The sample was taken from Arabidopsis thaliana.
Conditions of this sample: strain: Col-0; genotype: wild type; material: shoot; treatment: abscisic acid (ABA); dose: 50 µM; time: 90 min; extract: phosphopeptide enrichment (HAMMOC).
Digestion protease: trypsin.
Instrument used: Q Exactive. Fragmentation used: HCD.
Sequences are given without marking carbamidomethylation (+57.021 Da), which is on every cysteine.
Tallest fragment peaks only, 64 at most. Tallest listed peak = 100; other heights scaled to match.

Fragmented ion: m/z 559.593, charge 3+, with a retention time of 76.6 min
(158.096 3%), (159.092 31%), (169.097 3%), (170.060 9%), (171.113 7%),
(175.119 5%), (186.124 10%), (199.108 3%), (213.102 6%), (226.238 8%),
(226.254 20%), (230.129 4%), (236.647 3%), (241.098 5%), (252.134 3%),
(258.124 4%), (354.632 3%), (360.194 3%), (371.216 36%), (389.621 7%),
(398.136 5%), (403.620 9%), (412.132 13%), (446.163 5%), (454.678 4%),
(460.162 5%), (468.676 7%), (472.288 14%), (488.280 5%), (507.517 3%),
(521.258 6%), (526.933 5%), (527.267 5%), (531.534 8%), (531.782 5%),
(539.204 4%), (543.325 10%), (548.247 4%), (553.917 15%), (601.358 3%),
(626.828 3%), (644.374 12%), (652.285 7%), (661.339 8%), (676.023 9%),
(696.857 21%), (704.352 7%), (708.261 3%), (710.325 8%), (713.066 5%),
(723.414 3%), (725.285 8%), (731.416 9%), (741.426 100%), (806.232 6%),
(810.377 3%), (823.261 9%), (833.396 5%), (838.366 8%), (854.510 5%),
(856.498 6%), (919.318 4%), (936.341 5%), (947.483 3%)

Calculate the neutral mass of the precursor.
1675.757 Da; that is (m/z − 1.00728) times 3.

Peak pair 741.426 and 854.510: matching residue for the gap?
Gap 113.084: leucine or isoleucine (L/I), residue mass 113.084.

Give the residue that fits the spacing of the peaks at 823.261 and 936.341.
The gap is 113.080, which matches leucine or isoleucine (L/I), residue mass 113.084.

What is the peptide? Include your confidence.
WAS[Phospho]CTHIPTAPSLR (fairly high); else WASCT[Phospho]HIPTAPSLR (very low)
Positional isomers that this scan does not fully resolve.

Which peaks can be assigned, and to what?
immonium W: 159.09
int(AP): 169.10
int(PT-CO): 171.11
y(1): 175.12
int(PT): 199.11
a(2): 230.13
y(4) 2+: 236.65
b(2): 258.12
y(7) 2+: 371.22
b(6) 2+: 412.13
b(7) 2+: 468.68
y(4): 472.29
prec-H3PO4 3+: 526.93
prec-H3PO4 3+ 13C: 527.27
y(5): 543.33
prec-NH3 3+: 553.92
y(11) 2+: 626.83
y(6): 644.37
y(12)-H3PO4 2+: 661.34
y(13)-H3PO4 2+: 696.86
y(12) 2+: 710.33
y(7)-H2O: 723.41
b(6)-H3PO4: 725.29
y(7): 741.43
b(6): 823.26
b(7)-H3PO4: 838.37
y(8): 854.51
b(7): 936.34

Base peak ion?
You are looking at y(7) at m/z 741.426, which corresponds to the last 7 residues (PTAPSLR), charge 1+.